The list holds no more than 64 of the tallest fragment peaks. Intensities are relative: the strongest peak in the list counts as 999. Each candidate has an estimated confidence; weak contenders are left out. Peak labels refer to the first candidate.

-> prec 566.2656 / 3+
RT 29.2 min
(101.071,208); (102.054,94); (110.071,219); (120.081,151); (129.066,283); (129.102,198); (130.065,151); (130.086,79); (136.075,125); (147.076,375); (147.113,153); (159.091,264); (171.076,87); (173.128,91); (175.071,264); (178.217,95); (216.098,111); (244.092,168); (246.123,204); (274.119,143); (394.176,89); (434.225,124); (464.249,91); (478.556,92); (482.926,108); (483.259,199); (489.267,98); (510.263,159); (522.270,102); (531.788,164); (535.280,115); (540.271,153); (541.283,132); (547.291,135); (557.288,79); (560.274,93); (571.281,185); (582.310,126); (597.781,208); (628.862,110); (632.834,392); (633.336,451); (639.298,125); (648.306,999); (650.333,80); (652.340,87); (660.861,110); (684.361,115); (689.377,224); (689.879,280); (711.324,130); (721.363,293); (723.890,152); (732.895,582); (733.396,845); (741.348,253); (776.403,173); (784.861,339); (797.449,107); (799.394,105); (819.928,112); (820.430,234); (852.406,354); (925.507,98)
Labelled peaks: 147.11 -> y1 +K, 394.18 -> y3 +C[+57.0215]S, 522.27 -> y4 +K, 650.33 -> y5 +Q, 721.36 -> y6 +A, 852.41 -> y7 +M, 540.27 -> y9^2 +NI, 597.78 -> y10^2 +D, 648.31 -> y11^2 +T, 741.35 -> y12^2 +W, 784.86 -> y13^2 +S, 129.07 -> b2 +GA, 216.10 -> b3 +S, 129.10 -> y1-H2O, 130.09 -> y1-NH3, 639.30 -> y11-H2O^2, 101.07 -> a2, 159.09 -> imm(W)
Suggested sequence: GASWTDNIMAQKC[+57.0215]SK
Confidence: 0.99
Elemental formula: C70H113N21O24S2; Calculated mass: 1695.7709 Da; Error: +2.4 ppm; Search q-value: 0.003; Neutral mass: 1695.775 Da; Residues the ladder does not order: G1-A2, N7-I8, C13-S14

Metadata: Sample details: run type: standard; material: synthetic tryptic peptide pool. How were the spectra acquired? On Orbitrap Fusion ETD, using HCD. The sample consists of synthetic peptides.